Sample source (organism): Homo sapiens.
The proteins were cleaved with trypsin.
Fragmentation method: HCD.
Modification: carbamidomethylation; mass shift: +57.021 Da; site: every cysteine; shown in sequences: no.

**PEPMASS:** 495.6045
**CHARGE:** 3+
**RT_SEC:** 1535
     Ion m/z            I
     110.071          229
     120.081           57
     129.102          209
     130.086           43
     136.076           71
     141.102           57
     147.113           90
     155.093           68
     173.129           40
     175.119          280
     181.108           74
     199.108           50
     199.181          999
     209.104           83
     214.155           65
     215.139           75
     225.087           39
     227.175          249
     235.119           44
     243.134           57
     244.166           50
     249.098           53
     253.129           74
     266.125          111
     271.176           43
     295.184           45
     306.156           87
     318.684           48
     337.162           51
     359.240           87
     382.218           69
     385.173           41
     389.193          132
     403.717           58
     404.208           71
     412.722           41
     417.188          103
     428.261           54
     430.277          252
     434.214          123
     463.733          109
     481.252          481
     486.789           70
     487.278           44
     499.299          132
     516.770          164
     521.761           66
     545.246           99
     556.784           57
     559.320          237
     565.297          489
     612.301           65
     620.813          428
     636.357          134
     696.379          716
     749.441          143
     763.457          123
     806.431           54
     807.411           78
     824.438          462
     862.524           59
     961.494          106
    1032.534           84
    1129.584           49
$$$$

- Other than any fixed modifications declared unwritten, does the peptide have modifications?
  Negative.

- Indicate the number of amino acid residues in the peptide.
  A total of 13 residues.

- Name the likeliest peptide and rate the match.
  LIEPAHQHEAALR - 0.99

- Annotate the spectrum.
  110.071 [immonium H]; 175.119 [y1]; 181.108 [internal AH-CO]; 199.181 [a2]; 209.104 [internal AH]; 215.139 [internal IE-CO]; 227.175 [b2]; 243.134 [internal IE]; 266.125 [internal HQ]; 271.176 [y2-NH3]; 306.156 [internal PAH]; 337.162 [internal AHQ]; 359.240 [y3]; 403.717 [y7-H2O 2+]; 404.208 [y7-NH3 2+]; 412.722 [y7 2+]; 430.277 [y4]; 434.214 [internal PAHQ]; 481.252 [y8 2+]; 516.770 [y9 2+]; 556.784 [y10-NH3 2+]; 559.320 [y5]; 565.297 [y10 2+]; 620.813 [y11-H2O 2+]; 696.379 [y6]; 806.431 [y7-H2O]; 807.411 [y7-NH3]; 824.438 [y7]; 961.494 [y8]; 1032.534 [y9]; 1129.584 [y10]

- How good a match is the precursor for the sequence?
  Since the calculated m/z is 495.6038, the error works out to +1.4 ppm.